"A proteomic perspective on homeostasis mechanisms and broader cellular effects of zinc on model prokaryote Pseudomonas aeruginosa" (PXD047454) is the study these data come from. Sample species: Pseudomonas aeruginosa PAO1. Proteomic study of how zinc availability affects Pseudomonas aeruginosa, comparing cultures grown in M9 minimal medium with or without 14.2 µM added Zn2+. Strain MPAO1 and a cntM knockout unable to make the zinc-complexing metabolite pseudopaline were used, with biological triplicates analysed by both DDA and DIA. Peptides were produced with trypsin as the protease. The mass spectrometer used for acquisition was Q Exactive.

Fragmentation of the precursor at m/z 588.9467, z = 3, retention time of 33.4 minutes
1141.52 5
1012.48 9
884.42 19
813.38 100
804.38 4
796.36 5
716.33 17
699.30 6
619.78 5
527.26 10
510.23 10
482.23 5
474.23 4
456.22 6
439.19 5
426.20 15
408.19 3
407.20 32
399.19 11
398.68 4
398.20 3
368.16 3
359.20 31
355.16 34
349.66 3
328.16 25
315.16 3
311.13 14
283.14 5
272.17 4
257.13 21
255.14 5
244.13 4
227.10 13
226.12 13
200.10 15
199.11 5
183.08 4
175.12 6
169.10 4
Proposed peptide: GAQAQAPEQAPQNDSPR
Confidence: 99%
Other candidates: none in contention
Modifications: none
Theoretical neutral mass: 1763.8187 Da
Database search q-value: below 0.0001
Taxon: Pseudomonas aeruginosa
Order not fixed by the main ion series: G1-Q3, Q12-N13
Peaks accounted for:
1141.52 5 [y10]
1012.48 9 [y9]
884.42 19 [y8]
813.38 100 [y7]
804.38 4 [none]
796.36 5 [y7-NH3]
716.33 17 [y6]
699.30 6 [y6-NH3]
619.78 5 [y11++]
527.26 10 [b6]
510.23 10 [b6-NH3]
482.23 5 [none]
474.23 4 [y4]
456.22 6 [b5]
439.19 5 [b5-NH3]
426.20 15 [internal QAPE]
408.19 3 [none]
407.20 32 [y7++]
399.19 11 [none]
398.68 4 [y7-NH3++]
398.20 3 [none]
368.16 3 [none]
359.20 31 [y3]
355.16 34 [internal PEQ]
349.66 3 [y6-H2O++]
328.16 25 [b4]
315.16 3 [none]
311.13 14 [b4-NH3]
283.14 5 [none]
272.17 4 [y2]
257.13 21 [b3]
255.14 5 [y2-NH3]
244.13 4 [none]
227.10 13 [internal PE]
226.12 13 [internal PQ]
200.10 15 [internal AQ]
199.11 5 [internal PE-CO]
183.08 4 [none]
175.12 6 [y1]
169.10 4 [internal AP]